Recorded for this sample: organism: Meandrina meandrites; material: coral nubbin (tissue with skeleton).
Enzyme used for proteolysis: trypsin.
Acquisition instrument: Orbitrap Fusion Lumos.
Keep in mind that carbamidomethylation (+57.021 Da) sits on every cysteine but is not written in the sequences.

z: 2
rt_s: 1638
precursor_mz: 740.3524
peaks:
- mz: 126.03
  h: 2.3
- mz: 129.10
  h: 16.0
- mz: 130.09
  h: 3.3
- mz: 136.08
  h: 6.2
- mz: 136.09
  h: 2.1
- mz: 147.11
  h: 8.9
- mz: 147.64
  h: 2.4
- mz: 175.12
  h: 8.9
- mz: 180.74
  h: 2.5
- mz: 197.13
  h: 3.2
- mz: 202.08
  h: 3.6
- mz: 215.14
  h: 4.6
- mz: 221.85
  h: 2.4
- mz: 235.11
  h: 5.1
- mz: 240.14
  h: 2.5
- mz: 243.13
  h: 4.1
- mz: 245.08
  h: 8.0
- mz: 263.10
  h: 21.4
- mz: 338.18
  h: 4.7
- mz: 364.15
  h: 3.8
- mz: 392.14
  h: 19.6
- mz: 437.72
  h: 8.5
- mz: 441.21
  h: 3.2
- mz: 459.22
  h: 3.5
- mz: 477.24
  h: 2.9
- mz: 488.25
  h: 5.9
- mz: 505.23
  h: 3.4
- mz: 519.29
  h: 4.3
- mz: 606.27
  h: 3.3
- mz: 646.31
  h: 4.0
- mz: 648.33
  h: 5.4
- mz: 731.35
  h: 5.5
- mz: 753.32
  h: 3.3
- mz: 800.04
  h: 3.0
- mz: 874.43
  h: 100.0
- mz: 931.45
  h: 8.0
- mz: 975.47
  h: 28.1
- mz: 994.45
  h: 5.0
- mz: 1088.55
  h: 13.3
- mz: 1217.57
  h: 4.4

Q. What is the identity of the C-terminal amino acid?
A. Arginine (R)

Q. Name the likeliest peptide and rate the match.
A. FDELTPEESKER (very high, 99%)

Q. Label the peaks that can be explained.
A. y7 at 874.43, y8 at 975.47, b2 at 263.10, b3 at 392.14, y9 at 1088.55, y1 at 175.12, y7²⁺ at 437.72, internal-DE at 245.08, y8²⁺ at 488.25, parent-H2O²⁺ at 731.35, y5 at 648.33, a2 at 235.11, internal-LT at 215.14, y4 at 519.29, internal-EL at 243.13, a3 at 364.15, b4 at 505.23, b5 at 606.27, internal-LT-H2O at 197.13, a4 at 477.24